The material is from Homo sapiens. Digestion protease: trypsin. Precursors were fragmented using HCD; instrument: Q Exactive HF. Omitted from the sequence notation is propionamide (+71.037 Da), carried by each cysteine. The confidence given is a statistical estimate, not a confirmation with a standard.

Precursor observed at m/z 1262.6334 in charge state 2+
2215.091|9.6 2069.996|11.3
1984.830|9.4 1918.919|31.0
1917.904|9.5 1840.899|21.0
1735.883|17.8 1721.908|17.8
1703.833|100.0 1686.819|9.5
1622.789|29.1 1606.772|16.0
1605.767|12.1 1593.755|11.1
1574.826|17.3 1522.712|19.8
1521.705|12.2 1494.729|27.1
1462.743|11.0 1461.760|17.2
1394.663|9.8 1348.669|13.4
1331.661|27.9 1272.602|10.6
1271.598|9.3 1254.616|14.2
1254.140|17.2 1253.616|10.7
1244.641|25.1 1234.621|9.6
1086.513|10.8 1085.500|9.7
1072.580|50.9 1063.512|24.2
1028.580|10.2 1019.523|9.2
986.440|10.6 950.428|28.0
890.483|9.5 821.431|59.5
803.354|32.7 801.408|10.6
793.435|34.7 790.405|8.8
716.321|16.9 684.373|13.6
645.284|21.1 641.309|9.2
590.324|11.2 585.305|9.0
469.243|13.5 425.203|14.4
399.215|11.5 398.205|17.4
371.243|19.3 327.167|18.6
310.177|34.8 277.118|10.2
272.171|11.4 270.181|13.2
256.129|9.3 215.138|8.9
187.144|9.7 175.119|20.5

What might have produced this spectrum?
VGLVEWHPTTNNILFSAGYDYK
Certainty: 99%
Also possible: none in contention

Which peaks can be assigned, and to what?
mz,ion
270.18,b_3+
310.18,y_2+
425.20,y_3+
645.28,y_5+
684.37,b_6+
716.32,y_6+
793.44,a_7+
803.35,y_7+
821.43,b_7+
950.43,y_8+
1019.52,b_9+
1063.51,y_9+
1234.62,b_11+
1253.62,precursor-H2O++
1348.67,b_12+
1461.76,b_13+
1574.83,b_14+
1606.77,y_14+
1686.82,y_15-NH3+
1703.83,y_15+
1721.91,b_15+
1840.90,y_16+
2215.09,b_20+